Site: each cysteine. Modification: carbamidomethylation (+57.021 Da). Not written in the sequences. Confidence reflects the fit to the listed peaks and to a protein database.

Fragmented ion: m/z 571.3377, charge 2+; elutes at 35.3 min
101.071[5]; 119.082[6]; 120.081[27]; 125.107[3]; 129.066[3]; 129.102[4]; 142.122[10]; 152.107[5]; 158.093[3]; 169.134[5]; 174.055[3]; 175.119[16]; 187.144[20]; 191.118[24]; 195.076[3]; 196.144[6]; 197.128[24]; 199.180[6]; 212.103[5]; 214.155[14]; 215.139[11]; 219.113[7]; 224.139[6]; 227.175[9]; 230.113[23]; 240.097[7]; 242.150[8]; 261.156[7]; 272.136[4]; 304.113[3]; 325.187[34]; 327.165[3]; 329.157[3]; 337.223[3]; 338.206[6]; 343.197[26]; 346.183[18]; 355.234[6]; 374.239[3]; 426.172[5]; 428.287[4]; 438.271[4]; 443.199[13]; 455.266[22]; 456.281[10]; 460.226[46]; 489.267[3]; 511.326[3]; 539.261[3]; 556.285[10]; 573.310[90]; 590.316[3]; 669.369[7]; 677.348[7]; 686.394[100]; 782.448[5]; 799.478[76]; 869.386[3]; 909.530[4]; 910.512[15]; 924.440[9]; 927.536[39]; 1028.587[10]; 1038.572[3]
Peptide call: LTQLLLNGNR
Assignment confidence: high
Monoisotopic mass: 1140.6615 Da
Precursor mass error: -0.6 ppm
Intensity explained: 76%
Bond coverage: 8 of 9
Measured neutral mass: 1140.661 Da
Fragment matches:
| m/z | ion |
|---|---|
| 686.394 | y6 |
| 573.310 | y5 |
| 799.478 | y7 |
| 460.226 | y4 |
| 927.536 | y8 |
| 325.187 | b3-H2O |
| 343.197 | b3 |
| 197.128 | b2-H2O |
| 230.113 | internal TQ |
| 187.144 | a2 |
| 346.183 | y3 |
| 175.119 | y1 |
| 910.512 | y8-NH3 |
| 214.155 | internal QL-CO |
| 443.199 | y4-NH3 |
| 215.139 | b2 |
| 1028.587 | y9 |
| 456.281 | b4 |
| 556.285 | y5-NH3 |
| 227.175 | internal LL |
| 242.150 | internal QL |
| 669.369 | y6-NH3 |
| 199.180 | internal LL-CO |
| 355.234 | internal QLL |
| 101.071 | imm Q |
| 782.448 | y7-NH3 |
| 212.103 | internal TQ-H2O |
| 438.271 | b4-H2O |
| 272.136 | y2-NH3 |
| 428.287 | a4 |
| 329.157 | y3-NH3 |
| 158.093 | y1-NH3 |

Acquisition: The sample: run type: standard. The data were collected using HCD fragmentation. These are synthetic peptides, not a digest.